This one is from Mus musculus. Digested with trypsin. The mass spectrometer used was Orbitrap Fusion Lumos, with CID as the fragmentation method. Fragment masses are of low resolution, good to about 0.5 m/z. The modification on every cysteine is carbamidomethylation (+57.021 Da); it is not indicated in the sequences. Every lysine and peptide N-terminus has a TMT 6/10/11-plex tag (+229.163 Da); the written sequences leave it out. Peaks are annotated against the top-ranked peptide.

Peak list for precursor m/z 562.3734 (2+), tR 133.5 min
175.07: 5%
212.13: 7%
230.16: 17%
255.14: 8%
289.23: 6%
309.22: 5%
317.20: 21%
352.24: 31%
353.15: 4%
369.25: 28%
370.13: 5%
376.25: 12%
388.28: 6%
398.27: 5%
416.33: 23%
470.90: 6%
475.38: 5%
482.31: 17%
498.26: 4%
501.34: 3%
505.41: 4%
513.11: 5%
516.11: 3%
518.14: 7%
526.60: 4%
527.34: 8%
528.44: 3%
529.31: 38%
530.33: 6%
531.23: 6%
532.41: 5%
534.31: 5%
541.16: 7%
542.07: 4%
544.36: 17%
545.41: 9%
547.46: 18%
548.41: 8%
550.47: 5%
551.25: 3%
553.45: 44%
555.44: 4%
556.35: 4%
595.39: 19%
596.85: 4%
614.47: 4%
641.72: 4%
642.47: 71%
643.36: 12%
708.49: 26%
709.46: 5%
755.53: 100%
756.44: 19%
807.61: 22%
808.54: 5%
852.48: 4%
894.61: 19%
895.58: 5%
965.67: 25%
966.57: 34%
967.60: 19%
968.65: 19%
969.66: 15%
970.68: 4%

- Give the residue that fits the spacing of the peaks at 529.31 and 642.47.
  Taking the difference yields 113.16, in agreement with leucine or isoleucine (L/I), residue mass 113.08.

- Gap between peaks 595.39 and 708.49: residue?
  Difference 113.10, in line with leucine or isoleucine (L/I) (residue mass 113.08).

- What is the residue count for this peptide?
  Length: 8 residues.

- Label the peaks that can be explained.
  755.53 b5, 642.47 b4, 553.45 precursor-H2O^2, 529.31 b3, 352.24 y3-NH3, 369.25 y3, 708.49 y6, 416.33 b2, 807.61 y7, 317.20 b1, 595.39 y5, 756.44 b5 isotope, 482.31 y4, 643.36 b4 isotope, 255.14 y2-NH3, 388.28 a2, 530.33 b3 isotope, 289.23 a1, 709.46 y6 isotope, 175.07 y1, 808.54 y7 isotope, 398.27 b2-H2O, 370.13 y3 isotope, 852.48 b6, 353.15 y3-NH3 isotope, 614.47 a4, 501.34 a3

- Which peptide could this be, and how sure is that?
  SVLILPPR
Assignment confidence: confident, 99%

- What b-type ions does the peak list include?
  b1, b2, b3, b4, b5 and b6.